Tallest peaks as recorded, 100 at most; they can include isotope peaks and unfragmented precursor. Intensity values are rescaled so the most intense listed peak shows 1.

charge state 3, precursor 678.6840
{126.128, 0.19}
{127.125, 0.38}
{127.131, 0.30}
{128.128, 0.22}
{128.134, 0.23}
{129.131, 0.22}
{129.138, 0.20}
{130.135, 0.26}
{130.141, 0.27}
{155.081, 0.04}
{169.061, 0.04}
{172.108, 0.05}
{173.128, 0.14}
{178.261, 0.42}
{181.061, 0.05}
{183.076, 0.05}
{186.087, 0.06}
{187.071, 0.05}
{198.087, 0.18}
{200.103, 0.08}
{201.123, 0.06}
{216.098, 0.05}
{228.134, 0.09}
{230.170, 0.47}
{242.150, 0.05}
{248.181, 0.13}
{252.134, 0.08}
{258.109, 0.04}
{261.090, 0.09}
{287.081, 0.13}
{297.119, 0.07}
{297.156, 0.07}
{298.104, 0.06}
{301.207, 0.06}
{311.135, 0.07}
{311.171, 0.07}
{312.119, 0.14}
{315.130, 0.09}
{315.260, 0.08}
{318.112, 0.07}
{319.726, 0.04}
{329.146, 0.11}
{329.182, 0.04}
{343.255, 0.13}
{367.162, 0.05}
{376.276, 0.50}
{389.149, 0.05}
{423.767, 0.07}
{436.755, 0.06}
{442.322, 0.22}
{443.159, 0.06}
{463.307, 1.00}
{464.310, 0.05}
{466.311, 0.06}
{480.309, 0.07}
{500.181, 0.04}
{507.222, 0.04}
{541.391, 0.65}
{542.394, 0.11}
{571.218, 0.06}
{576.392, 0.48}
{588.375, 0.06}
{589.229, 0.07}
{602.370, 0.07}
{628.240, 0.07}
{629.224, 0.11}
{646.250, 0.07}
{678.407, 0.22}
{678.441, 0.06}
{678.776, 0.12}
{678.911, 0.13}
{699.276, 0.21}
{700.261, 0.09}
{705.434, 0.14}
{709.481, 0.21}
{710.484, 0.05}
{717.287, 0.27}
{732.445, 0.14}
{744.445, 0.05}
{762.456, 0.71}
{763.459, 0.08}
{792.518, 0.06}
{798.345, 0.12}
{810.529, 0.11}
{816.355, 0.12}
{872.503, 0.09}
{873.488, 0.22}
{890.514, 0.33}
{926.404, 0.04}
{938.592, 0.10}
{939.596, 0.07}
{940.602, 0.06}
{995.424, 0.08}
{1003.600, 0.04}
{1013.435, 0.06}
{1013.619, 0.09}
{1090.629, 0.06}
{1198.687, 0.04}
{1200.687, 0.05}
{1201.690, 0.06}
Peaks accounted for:
- y1, 376.28
- y2, 463.31
- y3, 576.39
- y4, 705.43
- y5, 762.46
- y6, 890.51
- y7, 1003.60
- y8, 1090.63
- b2, 200.10
- b3, 329.15
- b5, 589.23
- b6, 646.25
- b7, 717.29
- b8, 816.36
- y5-H2O, 744.45
- y6-H2O, 872.50
- y6-NH3, 873.49
- y6-H2O++, 436.76
- y9-H2O, 1200.69
- b2-NH3, 183.08
- b3-H2O, 311.14
- b3-NH3, 312.12
- b4-NH3, 443.16
- b5-H2O, 571.22
- b6-H2O, 628.24
- b6-NH3, 629.22
- b7-H2O, 699.28
- b7-NH3, 700.26
- b8-H2O, 798.35
- b9-H2O, 926.40
- b10-H2O, 1013.44
- a2, 172.11
- internal-EG-H2O, 169.06
- internal-SI-CO, 173.13
- internal-QG, 186.09
- internal-EG, 187.07
- internal-QS-H2O, 198.09
- internal-SI, 201.12
- internal-QS, 216.10
- internal-VQ, 228.13
- internal-IQ, 242.15
- internal-EGA, 258.11
- internal-EM, 261.09
- internal-QGE-H2O, 297.12
- internal-QSI-H2O, 311.17
- internal-QGE, 315.13
- internal-MEG, 318.11
- internal-QSI, 329.18
- internal-MEGA, 389.15
- whole tag, 230.17
- reporter ion, 126.13
- reporter ion, 127.13
- reporter ion, 127.13
- reporter ion, 128.13
- reporter ion, 128.13
- reporter ion, 129.13
- reporter ion, 129.14
- reporter ion, 130.14
- reporter ion, 130.14
- y2 isotope, 464.31
- y5 isotope, 763.46
- y9-H2O isotope, 1201.69
Sequence: QAEMEGAVQSIQGELSK(tmt), probability 99%
Molecular formula: C82[13C]4H145N22[15N]O31S | Calculated mass: 2033.0302 Da | Precursor error: -0.0 ppm | Backbone bonds with an ion: 14 of 16 | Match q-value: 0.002 | Source protein: Caveolae associated 1 (Cavin1, G3HLX0) | Organism: Cricetulus griseus | Measured neutral mass: 2033.030 Da | Order not fixed by the main ion series: Q1-A2, M4-E5

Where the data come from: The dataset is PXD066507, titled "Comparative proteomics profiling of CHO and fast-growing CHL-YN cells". The analysed material came from Cricetulus griseus. Digestion enzyme: trypsin. Precursors were fragmented using HCD; instrument: Orbitrap Fusion Lumos.